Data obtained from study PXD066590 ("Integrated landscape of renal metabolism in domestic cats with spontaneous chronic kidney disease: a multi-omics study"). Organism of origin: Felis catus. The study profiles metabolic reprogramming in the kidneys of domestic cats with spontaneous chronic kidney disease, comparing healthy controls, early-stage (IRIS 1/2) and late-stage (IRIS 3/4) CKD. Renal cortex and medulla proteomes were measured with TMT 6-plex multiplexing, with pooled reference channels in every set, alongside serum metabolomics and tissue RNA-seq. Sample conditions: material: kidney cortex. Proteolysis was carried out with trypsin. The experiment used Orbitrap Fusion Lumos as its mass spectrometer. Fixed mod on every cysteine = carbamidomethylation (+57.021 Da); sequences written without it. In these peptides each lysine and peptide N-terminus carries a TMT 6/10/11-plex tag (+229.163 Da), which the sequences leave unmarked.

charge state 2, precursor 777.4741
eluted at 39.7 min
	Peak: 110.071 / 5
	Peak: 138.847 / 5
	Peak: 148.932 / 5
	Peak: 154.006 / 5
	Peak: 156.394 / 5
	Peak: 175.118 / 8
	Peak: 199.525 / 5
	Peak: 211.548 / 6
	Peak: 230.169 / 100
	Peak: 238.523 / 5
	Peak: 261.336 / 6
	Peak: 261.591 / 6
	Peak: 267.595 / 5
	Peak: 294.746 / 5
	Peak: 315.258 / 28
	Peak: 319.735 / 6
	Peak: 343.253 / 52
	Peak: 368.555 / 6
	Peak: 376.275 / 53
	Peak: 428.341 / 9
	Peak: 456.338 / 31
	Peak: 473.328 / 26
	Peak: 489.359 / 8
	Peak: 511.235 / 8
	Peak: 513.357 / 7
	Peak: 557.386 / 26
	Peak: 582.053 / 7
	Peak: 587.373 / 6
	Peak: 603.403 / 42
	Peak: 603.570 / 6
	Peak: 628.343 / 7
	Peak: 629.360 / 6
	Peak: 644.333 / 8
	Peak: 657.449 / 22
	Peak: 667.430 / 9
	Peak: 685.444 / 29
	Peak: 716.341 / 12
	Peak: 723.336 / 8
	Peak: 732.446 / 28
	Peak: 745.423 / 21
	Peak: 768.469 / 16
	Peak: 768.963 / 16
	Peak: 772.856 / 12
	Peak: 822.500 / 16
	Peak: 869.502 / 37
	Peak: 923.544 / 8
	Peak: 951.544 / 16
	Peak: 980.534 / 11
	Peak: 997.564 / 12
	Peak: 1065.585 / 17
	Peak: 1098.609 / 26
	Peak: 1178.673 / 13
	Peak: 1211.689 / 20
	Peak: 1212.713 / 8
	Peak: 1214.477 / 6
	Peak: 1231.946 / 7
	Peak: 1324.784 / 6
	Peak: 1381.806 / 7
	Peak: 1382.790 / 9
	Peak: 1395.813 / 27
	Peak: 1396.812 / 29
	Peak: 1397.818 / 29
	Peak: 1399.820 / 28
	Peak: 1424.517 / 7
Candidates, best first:
#1 LLTQHENIK, confident, 99%
Chemical formula: C64[13C]8H122N16[15N]2O19; Calculated monoisotopic mass: 1552.9343 Da; Mass error: -0.4 ppm; Matched intensity: 63%; Bond coverage: 8 of 8; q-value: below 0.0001; From protein: Spectrin beta chain (SPTBN1, A0ABI7VQT8); Position in protein: 1100-1108
Peak annotations:
* 230.169 = cleaved tag
* 376.275 = y1
* 343.253 = b1
* 603.403 = y3
* 869.502 = y5
* 456.338 = b2
* 685.444 = b4
* 315.258 = a1
* 732.446 = y4
* 1098.609 = y7
* 557.386 = b3
* 657.449 = a4
* 1211.689 = y8
* 1065.585 = b7
* 822.500 = b5
* 768.963 = p-17^2
* 768.469 = p-18^2
* 951.544 = b6
* 1178.673 = b8
* 997.564 = y6
* 980.534 = y6-17
* 428.341 = a2
* 667.430 = b4-18
* 489.359 = y2
* 923.544 = a6
* 110.071 = immonium H